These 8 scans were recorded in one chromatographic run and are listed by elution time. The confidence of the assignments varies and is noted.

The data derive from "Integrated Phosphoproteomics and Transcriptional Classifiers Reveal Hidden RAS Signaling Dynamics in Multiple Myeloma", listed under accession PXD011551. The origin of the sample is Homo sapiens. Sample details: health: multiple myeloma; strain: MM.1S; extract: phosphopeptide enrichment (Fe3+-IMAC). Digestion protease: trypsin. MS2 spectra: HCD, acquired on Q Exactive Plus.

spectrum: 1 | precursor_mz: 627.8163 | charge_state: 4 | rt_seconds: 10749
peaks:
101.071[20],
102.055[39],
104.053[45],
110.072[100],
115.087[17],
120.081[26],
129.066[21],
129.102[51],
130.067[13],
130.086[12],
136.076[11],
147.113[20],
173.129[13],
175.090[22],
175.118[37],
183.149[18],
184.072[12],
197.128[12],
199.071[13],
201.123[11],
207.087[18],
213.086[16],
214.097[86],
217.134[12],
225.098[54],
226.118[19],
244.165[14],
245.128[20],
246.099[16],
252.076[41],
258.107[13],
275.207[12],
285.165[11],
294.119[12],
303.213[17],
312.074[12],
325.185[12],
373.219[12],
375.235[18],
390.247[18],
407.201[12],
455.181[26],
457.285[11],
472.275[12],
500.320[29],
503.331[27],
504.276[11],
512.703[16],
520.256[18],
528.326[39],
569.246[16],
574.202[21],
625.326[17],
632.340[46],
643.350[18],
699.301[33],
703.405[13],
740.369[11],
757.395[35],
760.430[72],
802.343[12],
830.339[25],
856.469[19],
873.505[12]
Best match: HSS(ph)IS(ph)PVRLPLNSSLGAELSRK [85%] or HS(ph)SIS(ph)PVRLPLNSSLGAELSRK [10%]
The peaks do not settle the modification site.
PTMs: phosphorylation on S3 and phosphorylation on S5 | Precursor mass error: +2.5 ppm | Species: Homo sapiens | Measured neutral mass: 2507.236 Da
Marked peaks for the first candidate: y(1)+ 147.113; y(2)+ 303.213; y(3)+ 390.247; y(4)+ 503.331; y(6)+ 703.405; y(7)+ 760.430; b(2)+ 225.098; b(8)++ 512.703; b(9)++ 569.246; y(1)-H2O+ 129.102; y(1)-NH3+ 130.086; y(3)-NH3+ 373.219; b(2)-H2O+ 207.087; b(3)-H3PO4+ 294.119; b(4)-H3PO4+ 407.201; b(5)-H3PO4+ 574.202; b(9)-H3PO4++ 520.256; b(11)-H3PO4++ 625.326; internal-GAE 258.107; internal-PLN 325.185; immonium E 102.055; immonium H 110.072

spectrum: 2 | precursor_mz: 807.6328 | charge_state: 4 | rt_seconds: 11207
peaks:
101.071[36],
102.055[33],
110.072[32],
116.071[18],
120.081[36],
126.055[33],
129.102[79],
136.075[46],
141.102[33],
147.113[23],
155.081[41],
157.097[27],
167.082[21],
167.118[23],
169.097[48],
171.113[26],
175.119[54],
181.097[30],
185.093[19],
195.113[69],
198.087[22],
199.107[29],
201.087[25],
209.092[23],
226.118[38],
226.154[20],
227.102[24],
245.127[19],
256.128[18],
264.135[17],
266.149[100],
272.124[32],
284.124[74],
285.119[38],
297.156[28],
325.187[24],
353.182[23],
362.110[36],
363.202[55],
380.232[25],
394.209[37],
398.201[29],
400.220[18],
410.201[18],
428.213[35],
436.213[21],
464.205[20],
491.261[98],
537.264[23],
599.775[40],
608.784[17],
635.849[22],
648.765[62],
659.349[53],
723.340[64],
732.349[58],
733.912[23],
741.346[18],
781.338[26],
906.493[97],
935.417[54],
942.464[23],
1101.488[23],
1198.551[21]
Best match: EAAVGVPPPAQPAPGEPTPPAPPS(ph)PDWTSSSR [90%]
PTMs: phosphorylation on S24 | Precursor mass error: +1.5 ppm | Species: Homo sapiens | Measured neutral mass: 3226.502 Da
Marked peaks: y(1)+ 175.119; y(4)+ 436.213; y(5)+ 537.264; y(6)+ 723.340; y(8)+ 935.417; y(11)++ 648.765; y(14)++ 781.338; b(2)+ 201.087; b(3)+ 272.124; b(5)+ 428.213; y(2)-NH3+ 245.127; y(10)-H3PO4+ 1101.488; y(11)-H3PO4+ 1198.551; y(11)-H3PO4++ 599.775; y(14)-H3PO4++ 732.349; b(4)-H2O+ 353.182; b(5)-H2O+ 410.201; a(1)+ 102.055; a(5)+ 400.220; internal-APG 226.118; internal-PPA 266.149; internal-PGE 284.124; internal-PAQ 297.156; internal-PPS(ph) 362.110; internal-PPPA 363.202; internal-PPAQ 394.209; internal-PPPAQ 491.261; immonium Q 101.071

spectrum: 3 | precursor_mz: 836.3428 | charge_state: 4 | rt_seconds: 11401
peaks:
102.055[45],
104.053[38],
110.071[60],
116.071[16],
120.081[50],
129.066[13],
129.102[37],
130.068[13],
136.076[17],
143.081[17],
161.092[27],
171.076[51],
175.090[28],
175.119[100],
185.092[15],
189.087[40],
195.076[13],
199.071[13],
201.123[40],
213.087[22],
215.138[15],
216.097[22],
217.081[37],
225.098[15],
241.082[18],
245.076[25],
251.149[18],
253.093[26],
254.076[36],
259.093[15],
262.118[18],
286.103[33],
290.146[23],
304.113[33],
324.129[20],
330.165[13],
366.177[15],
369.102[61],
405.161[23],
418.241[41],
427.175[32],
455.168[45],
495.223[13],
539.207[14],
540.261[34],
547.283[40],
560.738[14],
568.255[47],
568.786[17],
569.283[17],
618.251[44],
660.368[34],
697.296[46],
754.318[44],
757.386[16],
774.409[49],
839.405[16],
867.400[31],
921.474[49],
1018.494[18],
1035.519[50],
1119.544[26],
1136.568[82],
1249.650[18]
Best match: MADHLEGLSS(ph)DDEETS(ph)TDITNFNLEKDR [20%] or MADHLEGLS(ph)SDDEETS(ph)TDITNFNLEKDR [15%] or MADHLEGLSS(ph)DDEET(ph)STDITNFNLEKDR [15%] or MADHLEGLS(ph)SDDEET(ph)STDITNFNLEKDR [10%] or anything else [40%]
The peaks do not settle the modification site.
Measured neutral mass: 3341.342 Da
Marked peaks for the first candidate: y(1)+ 175.119; y(2)+ 290.146; y(3)+ 418.241; y(4)+ 547.283; y(5)+ 660.368; y(6)+ 774.409; y(7)+ 921.474; y(8)+ 1035.519; y(9)+ 1136.568; y(9)++ 568.786; y(10)+ 1249.650; b(4)+ 455.168; b(5)+ 568.255; b(6)+ 697.296; b(7)+ 754.318; b(8)+ 867.400; y(6)-NH3+ 757.386; y(8)-NH3+ 1018.494; y(9)-NH3+ 1119.544; a(2)+ 175.090; a(4)+ 427.175; a(5)+ 540.261; a(8)+ 839.405; internal-TD-CO 189.087; internal-TD-H2O 199.071; internal-LS 201.123; internal-IT 215.138; internal-TN 216.097; internal-TD 217.081; internal-DH-CO 225.098; internal-EE-H2O 241.082; internal-DE 245.076; internal-HL 251.149; internal-DH 253.093; internal-EE 259.093; internal-NF 262.118; internal-ADH 324.129; internal-TDI 330.165; internal-DHL 366.177; internal-DHLE 495.223; immonium E 102.055; immonium M 104.053; immonium H 110.071; immonium F 120.081; y(9)++ isotope 569.283

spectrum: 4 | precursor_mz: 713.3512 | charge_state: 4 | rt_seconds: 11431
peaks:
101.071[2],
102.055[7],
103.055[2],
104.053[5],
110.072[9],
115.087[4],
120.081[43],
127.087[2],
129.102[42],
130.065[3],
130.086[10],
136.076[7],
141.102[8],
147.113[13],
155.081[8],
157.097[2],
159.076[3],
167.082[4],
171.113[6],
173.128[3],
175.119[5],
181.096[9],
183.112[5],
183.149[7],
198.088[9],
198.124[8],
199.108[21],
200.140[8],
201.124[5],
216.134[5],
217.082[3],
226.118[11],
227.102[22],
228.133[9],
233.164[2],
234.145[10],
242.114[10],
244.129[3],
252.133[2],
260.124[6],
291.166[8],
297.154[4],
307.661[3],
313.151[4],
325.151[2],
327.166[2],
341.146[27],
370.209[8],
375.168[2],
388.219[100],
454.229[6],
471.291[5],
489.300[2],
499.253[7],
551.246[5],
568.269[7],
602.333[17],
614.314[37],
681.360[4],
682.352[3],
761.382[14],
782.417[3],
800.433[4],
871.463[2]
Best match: KVVGSMPTAGSAGS(ph)VPENLNLFPEPGSK [75%] or KVVGSMPTAGS(ph)AGSVPENLNLFPEPGSK [15%]
The peaks do not settle the modification site.
Species: Homo sapiens | Measured neutral mass: 2849.376 Da
Marked peaks for the first candidate: y(1)+ 147.113; y(2)+ 234.145; y(3)+ 291.166; y(4)+ 388.219; y(6)+ 614.314; y(6)++ 307.661; y(7)+ 761.382; b(5)+ 471.291; b(6)+ 602.333; b(8)+ 800.433; b(9)+ 871.463; y(1)-H2O+ 129.102; y(1)-NH3+ 130.086; y(2)-H2O+ 216.134; y(4)-H2O+ 370.209; y(5)-H2O+ 499.253; b(8)-H2O+ 782.417; internal-PG-CO 127.087; internal-PG 155.081; internal-VG 157.097; internal-SA 159.076; internal-PT-CO 171.113; internal-PT-H2O 181.096; internal-PT 199.108; internal-NL-CO 200.140; internal-VGS-H2O 226.118; internal-PE 227.102; internal-NL 228.133; internal-PGS 242.114; internal-VGS 244.129; internal-PTAG 327.166; internal-PEN 341.146; internal-VGSM 375.168; internal-PENL 454.229; internal-PENLN 568.269; internal-PENLNL 681.360; immonium E 102.055; immonium M 104.053; immonium F 120.081

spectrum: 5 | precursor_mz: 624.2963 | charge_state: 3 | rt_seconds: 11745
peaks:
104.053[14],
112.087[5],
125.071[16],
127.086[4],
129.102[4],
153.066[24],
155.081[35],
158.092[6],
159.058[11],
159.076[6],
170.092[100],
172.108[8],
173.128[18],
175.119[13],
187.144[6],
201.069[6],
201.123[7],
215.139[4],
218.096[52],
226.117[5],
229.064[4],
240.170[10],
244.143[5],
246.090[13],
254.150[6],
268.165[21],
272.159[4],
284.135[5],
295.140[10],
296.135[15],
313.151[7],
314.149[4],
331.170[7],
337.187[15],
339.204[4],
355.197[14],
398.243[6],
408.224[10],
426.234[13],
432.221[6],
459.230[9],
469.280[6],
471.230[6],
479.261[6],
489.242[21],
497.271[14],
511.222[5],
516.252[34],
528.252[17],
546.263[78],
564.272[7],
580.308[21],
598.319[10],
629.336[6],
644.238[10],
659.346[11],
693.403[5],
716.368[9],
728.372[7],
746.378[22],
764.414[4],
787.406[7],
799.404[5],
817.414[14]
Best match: NMPGLSAATLASLGGTSS(ph)R [70%] or NMPGLSAATLASLGGTS(ph)SR [25%] or NMPGLSAATLASLGGT(ph)SSR [5%]
The peaks do not settle the modification site.
Species: Homo sapiens | Measured neutral mass: 1869.867 Da
Marked peaks for the first candidate: y(1)+ 175.119; y(6)+ 644.238; b(2)+ 246.090; y(1)-NH3+ 158.092; y(2)-H3PO4+ 244.143; y(3)-H3PO4+ 331.170; y(4)-H3PO4+ 432.221; y(5)-H3PO4+ 489.242; y(6)-H3PO4+ 546.263; y(7)-H3PO4+ 659.346; y(8)-H3PO4+ 746.378; y(9)-H3PO4+ 817.414; y(17)-H3PO4++ 764.414; b(2)-NH3+ 229.064; a(2)+ 218.096; internal-LSA-H2O 254.150; internal-PGL 268.165; internal-LSA 272.159; internal-PGLS 355.197; internal-PGLSA 426.234; internal-PGLSAA 497.271; immonium M 104.053; immonium R-NH3 112.087

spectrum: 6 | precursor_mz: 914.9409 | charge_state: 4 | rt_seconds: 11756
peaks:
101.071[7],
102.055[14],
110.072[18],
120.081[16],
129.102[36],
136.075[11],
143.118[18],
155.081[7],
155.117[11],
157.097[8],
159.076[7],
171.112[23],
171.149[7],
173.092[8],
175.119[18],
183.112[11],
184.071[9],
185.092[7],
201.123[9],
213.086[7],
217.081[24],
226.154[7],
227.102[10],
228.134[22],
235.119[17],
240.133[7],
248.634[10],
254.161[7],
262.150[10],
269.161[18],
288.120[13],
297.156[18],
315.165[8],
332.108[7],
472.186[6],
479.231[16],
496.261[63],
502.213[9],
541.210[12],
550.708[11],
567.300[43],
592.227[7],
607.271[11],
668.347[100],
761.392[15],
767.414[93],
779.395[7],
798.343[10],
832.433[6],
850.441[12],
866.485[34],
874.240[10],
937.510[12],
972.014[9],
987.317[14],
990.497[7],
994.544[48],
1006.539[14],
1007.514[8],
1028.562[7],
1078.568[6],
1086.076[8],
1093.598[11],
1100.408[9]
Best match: VAS(ph)C(cam)SC(cam)ELLTDAVDLPRPPETTAVGAVVTAPHSR [60%] or VASC(cam)S(ph)C(cam)ELLTDAVDLPRPPETTAVGAVVTAPHSR [40%]
The peaks do not settle the modification site.
Species: Homo sapiens | Measured neutral mass: 3655.734 Da
Marked peaks for the first candidate: y(1)+ 175.119; y(2)+ 262.150; y(4)+ 496.261; y(4)++ 248.634; y(5)+ 567.300; y(6)+ 668.347; y(7)+ 767.414; y(8)+ 866.485; y(9)+ 937.510; y(10)+ 994.544; y(11)+ 1093.598; y(19)++ 972.014; y(20)++ 1028.562; y(21)++ 1086.076; b(2)+ 171.112; b(7)+ 874.240; b(8)+ 987.317; b(9)+ 1100.408; y(4)-NH3+ 479.231; b(3)-H3PO4+ 240.133; a(2)+ 143.118; internal-VG-CO 129.102; internal-TA-H2O 155.081; internal-VG 157.097; internal-TA 173.092; internal-VT-H2O 183.112; internal-VT 201.123; internal-TD 217.081; internal-PE 227.102; internal-AVG 228.134; internal-PH 235.119; internal-PR 254.161; internal-TDA 288.120; immonium E 102.055; immonium H 110.072

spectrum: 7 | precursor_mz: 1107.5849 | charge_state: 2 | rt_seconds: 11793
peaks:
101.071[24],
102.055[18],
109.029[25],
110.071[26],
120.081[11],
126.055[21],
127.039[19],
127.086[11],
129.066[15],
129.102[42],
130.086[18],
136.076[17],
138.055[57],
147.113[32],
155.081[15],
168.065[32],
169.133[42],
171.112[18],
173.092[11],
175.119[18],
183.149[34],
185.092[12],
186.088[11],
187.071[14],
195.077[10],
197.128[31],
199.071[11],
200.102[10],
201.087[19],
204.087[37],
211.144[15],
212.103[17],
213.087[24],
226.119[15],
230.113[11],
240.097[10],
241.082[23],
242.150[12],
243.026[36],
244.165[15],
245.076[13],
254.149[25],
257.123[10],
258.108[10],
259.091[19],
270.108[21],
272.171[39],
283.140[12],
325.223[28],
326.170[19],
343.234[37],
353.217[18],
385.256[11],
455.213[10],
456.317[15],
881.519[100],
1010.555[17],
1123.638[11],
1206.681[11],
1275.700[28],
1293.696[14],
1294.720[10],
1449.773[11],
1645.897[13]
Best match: LGAQTPVGVST(ph)LEPGQTLLPR [70%] or LGAQTPVGVS(ph)TLEPGQTLLPR [20%] or LGAQT(ph)PVGVSTLEPGQTLLPR [5%]
The peaks do not settle the modification site.
Species: Homo sapiens | Measured neutral mass: 2213.155 Da
Marked peaks for the first candidate: y(1)+ 175.119; y(2)+ 272.171; y(3)+ 385.256; y(8)+ 881.519; y(9)+ 1010.555; y(10)+ 1123.638; b(2)+ 171.112; b(3)+ 242.150; y(11)-H3PO4+ 1206.681; immonium Q 101.071; immonium E 102.055

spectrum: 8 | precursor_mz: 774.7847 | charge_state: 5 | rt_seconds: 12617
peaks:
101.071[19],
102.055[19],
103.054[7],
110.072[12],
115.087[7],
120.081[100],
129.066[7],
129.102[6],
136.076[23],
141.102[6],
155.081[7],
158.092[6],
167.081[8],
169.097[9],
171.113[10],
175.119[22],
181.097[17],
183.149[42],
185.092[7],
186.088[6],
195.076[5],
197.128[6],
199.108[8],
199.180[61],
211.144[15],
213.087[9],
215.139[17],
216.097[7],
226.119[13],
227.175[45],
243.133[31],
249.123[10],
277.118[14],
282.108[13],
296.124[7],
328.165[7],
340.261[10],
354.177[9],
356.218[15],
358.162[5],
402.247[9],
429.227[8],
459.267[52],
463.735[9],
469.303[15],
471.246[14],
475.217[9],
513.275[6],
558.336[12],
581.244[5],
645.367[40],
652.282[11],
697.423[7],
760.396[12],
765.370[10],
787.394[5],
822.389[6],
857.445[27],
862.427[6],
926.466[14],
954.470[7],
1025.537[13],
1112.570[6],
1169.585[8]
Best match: LILELDPTFEPIPTHMNALGSQANGSVS(ph)PDSVGGGLR [90%]
PTMs: phosphorylation on S28 | Precursor mass error: +4.2 ppm | Species: Homo sapiens | Measured neutral mass: 3868.887 Da
Marked peaks: y(1)+ 175.119; y(4)+ 402.247; y(5)+ 459.267; y(6)+ 558.336; y(7)+ 645.367; y(8)+ 760.396; y(9)+ 857.445; y(9)++ 429.227; b(2)+ 227.175; b(3)+ 340.261; b(4)+ 469.303; y(1)-NH3+ 158.092; y(10)-H3PO4+ 926.466; y(10)-H3PO4++ 463.735; y(11)-H3PO4+ 1025.537; y(11)-H3PO4++ 513.275; y(12)-H3PO4+ 1112.570; y(13)-H3PO4+ 1169.585; a(2)+ 199.180; internal-LG 171.113; internal-PT-H2O 181.097; internal-PI-CO 183.149; internal-DP-CO 185.092; internal-NA 186.088; internal-PT 199.108; internal-PI 211.144; internal-DP 213.087; internal-LE-CO 215.139; internal-SQ 216.097; internal-LE 243.133; internal-TF 249.123; internal-FE 277.118; internal-ILE 356.218; internal-ELD 358.162; internal-LELD 471.246; internal-PTFE 475.217; internal-PTHMNA 652.282; immonium Q 101.071; immonium E 102.055; immonium H 110.072; immonium F 120.081